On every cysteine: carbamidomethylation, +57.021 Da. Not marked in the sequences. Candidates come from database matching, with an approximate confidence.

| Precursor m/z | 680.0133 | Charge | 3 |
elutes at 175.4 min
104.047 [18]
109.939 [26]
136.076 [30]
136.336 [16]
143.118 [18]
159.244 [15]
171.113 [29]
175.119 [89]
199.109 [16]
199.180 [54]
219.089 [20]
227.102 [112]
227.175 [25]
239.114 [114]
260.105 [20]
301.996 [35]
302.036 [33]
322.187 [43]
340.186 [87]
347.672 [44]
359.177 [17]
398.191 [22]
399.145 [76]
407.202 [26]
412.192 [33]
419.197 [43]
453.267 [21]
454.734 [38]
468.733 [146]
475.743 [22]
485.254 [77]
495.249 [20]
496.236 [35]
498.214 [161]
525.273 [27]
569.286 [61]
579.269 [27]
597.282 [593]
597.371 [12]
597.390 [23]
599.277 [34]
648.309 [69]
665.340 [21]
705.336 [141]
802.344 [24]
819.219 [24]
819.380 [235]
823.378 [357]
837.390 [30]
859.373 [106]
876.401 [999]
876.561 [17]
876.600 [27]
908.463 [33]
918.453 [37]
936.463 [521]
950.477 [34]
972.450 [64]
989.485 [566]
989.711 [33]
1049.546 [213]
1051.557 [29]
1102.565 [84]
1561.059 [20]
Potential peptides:
#1 THCVVPELIIGNGYYFR - firm, 99%
Modified residues: only the fixed ones
Formula: C94H140N24O25S
Calculated mass: 2037.0142 Da
Error: +1.9 ppm
Bonds covered: 15 of 16
Protein's organism: Homo sapiens
Precursor neutral mass: 2037.018 Da
Residues the ladder does not order: T1-H2
Peak annotations:
104.047 [18] <n/a>
109.939 [26] <n/a>
136.076 [30] <imm. Y>
136.336 [16] <n/a>
143.118 [18] <int IG-CO>
159.244 [15] <n/a>
171.113 [29] <int IG>
175.119 [89] <y1>
199.109 [16] <int PE-CO>
199.180 [54] <int LI-CO>
219.089 [20] <n/a>
227.102 [112] <int PE>
227.175 [25] <int LI>
239.114 [114] <b2>
260.105 [20] <int CV>
301.996 [35] <n/a>
302.036 [33] <n/a>
322.187 [43] <y2>
340.186 [87] <int PEL>
347.672 [44] <b6^2+>
359.177 [17] <int CVV>
398.191 [22] <n/a>
399.145 [76] <b3>
407.202 [26] <n/a>
412.192 [33] <b7^2+>
419.197 [43] <n/a>
453.267 [21] <n/a>
454.734 [38] <n/a>
468.733 [146] <b8^2+>
475.743 [22] <n/a>
485.254 [77] <y3>
495.249 [20] <y8^2+>
496.236 [35] <int HCVV>
498.214 [161] <b4>
525.273 [27] <b9^2+>
569.286 [61] <a5>
579.269 [27] <b5-H2O>
597.282 [593] <b5>
597.371 [12] <n/a>
597.390 [23] <n/a>
599.277 [34] <n/a>
648.309 [69] <y4>
665.340 [21] <n/a>
705.336 [141] <y5>
802.344 [24] <n/a>
819.219 [24] <n/a>
819.380 [235] <y6>
823.378 [357] <b7>
837.390 [30] <n/a>
859.373 [106] <y7-NH3>
876.401 [999] <y7>
876.561 [17] <n/a>
876.600 [27] <n/a>
908.463 [33] <a8>
918.453 [37] <b8-H2O>
936.463 [521] <b8>
950.477 [34] <n/a>
972.450 [64] <y8-NH3>
989.485 [566] <y8>
989.711 [33] <n/a>
1049.546 [213] <b9>
1051.557 [29] <n/a>
1102.565 [84] <y9>
1561.059 [20] <n/a>

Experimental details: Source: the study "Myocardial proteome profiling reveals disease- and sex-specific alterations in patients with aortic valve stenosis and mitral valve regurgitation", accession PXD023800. Biological source: Homo sapiens. Sample details: run type: pooled QC; method: Q Exactive HF-X, label-free data-dependent acquisition, unfractionated. Digestion protease: trypsin. Frag. method: HCD.